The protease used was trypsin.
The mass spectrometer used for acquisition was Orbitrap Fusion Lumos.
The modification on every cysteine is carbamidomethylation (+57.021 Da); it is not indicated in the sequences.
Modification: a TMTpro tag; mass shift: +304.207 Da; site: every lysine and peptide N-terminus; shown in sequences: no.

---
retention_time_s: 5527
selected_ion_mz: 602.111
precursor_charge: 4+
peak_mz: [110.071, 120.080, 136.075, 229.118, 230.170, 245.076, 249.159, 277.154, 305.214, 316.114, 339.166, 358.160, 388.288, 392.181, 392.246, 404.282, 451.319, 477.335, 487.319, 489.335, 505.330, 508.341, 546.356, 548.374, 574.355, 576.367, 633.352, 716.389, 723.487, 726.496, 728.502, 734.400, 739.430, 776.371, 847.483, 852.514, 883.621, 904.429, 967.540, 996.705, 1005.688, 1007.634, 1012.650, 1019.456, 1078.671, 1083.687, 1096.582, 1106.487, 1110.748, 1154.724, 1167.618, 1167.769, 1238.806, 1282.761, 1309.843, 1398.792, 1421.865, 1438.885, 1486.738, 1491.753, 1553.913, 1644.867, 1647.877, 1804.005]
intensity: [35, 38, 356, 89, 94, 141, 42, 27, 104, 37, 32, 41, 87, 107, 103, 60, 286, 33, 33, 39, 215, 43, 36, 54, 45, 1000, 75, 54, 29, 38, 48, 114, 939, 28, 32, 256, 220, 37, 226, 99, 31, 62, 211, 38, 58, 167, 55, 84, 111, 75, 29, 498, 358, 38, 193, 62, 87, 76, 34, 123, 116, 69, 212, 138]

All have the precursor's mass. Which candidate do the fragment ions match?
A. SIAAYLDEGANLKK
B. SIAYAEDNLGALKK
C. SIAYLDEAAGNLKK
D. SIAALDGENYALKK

Chosen: C (SIAYLDEAAGNLKK).

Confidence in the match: 0.99
Ions assigned: {"imm. Y": 136.075, "internal-LD": 229.118, "internal-DE": 245.076, "internal-YL-CO": 249.159, "internal-YL": 277.154, "tag ion": 305.214, "internal-DEA": 316.114, "internal-LDE": 358.160, "internal-YLD": 392.181, "b1": 392.246, "y1": 451.319, "a2": 477.335, "b2-H2O": 487.319, "b2": 505.330, "a3": 548.374, "b3": 576.367, "b4": 739.430, "b5": 852.514, "y2": 883.621, "b6": 967.540, "y3": 996.705, "b7": 1096.582, "y4": 1110.748, "b8": 1167.618, "y5": 1167.769, "y6": 1238.806, "y7": 1309.843, "y8-NH3": 1421.865, "y8": 1438.885, "y9": 1553.913}